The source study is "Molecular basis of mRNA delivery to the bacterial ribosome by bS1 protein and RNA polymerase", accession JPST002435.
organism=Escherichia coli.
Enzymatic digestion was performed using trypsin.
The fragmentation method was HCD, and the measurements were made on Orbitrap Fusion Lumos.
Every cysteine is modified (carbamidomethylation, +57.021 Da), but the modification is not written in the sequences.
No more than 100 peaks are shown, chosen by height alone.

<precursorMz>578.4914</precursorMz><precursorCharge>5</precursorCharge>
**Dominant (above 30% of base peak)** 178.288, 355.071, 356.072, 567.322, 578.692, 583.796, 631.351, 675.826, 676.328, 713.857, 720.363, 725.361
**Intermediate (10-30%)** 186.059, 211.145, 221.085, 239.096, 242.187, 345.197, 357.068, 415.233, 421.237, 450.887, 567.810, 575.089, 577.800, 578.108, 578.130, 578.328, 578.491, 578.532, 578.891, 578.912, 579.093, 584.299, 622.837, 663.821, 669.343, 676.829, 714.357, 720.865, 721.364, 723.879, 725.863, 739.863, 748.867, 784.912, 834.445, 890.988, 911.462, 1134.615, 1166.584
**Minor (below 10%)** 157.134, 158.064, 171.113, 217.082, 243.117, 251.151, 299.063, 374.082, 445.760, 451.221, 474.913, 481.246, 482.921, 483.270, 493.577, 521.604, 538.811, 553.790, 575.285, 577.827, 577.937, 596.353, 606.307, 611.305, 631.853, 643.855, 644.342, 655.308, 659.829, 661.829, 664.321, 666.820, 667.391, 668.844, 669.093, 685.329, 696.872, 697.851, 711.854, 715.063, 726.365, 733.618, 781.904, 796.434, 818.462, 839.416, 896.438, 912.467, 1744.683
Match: TDTTRPNHLGQEVIDNSVDEALAGHAK 0.99
PTMs: none
Formula: C120H194N38O45
Theoretical neutral mass: 2887.4060 Da
Explained intensity: 37%
Organism: Escherichia coli
Measured neutral mass: 2887.421 Da
Stretches of unproven order: T1-D2, T3-R5, P6-Q11, S17-V18, A23-K27
Annotated peaks: 217.082 = b2; 450.887 = b12+++; 451.221 = b12+++ 13C; 483.270 = y5; 521.604 = b14+++; 575.089 = prec-NH3^5; 575.285 = b5; 578.491 = prec^5; 578.692 = prec^5 13C; 578.891 = prec^5 13C2; 579.093 = prec^5 13C3; 596.353 = y6; 606.307 = y12++; 611.305 = b11++; 655.308 = b6-NH3; 663.821 = y13++; 664.321 = y13++ 13C; 666.820 = b12-H2O++; 667.391 = y7; 675.826 = b12++; 676.328 = b12++ 13C; 676.829 = b12++ 13C2; 711.854 = y14-NH3++; 720.363 = y14++; 720.865 = y14++ 13C; 721.364 = y14++ 13C2; 725.361 = b13++; 725.863 = b13++ 13C; 726.365 = b13++ 13C2; 781.904 = b14++; 796.434 = y8; 839.416 = b15++; 896.438 = b16++; 911.462 = y9; 912.467 = y9 13C